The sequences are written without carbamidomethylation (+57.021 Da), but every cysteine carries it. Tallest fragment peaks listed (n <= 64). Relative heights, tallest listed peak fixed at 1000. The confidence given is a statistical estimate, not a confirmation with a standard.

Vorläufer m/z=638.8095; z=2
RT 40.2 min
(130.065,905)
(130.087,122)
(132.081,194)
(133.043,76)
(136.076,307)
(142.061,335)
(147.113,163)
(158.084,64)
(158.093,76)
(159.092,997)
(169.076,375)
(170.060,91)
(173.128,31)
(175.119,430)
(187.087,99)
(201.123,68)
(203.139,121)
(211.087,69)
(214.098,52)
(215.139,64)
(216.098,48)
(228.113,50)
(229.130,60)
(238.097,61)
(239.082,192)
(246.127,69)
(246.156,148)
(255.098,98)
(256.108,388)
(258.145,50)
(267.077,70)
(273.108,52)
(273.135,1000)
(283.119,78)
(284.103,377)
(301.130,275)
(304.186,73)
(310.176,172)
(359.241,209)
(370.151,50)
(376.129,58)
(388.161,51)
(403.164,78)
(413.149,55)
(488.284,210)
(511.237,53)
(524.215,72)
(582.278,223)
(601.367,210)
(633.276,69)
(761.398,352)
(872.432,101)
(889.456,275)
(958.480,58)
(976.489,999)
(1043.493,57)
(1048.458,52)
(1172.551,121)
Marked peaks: 175.119 is y1, 246.156 is y2, 359.241 is y3, 488.284 is y4, 601.367 is y5, 761.398 is y6, 889.456 is y7, 976.489 is y8, 301.130 is b2, 388.161 is b3, 158.093 is y1-NH3, 229.130 is y2-NH3, 872.432 is y7-NH3, 958.480 is y8-H2O, 283.119 is b2-H2O, 284.103 is b2-NH3, 370.151 is b3-H2O, 273.135 is a2, 216.098 is int(SQ), 376.129 is int(SQC), 403.164 is int(CIE), 133.043 is Imm-C(cam), 159.092 is Imm-W
Sequences that fit:
1) NWSQCIELAR | 99%
Molecular formula: C54H85N17O17S | Calculated monoisotopic mass: 1275.6030 Da | Matched intensity: 55% | Neutral mass: 1275.604 Da | Residues the ladder does not order: N1-W2

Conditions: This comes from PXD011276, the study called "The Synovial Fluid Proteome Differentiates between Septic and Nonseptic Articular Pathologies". The sample was prepared from Equus caballus. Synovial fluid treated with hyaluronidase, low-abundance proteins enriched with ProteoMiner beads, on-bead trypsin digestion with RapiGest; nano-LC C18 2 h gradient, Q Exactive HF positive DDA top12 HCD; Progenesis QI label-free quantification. For digestion, trypsin was used.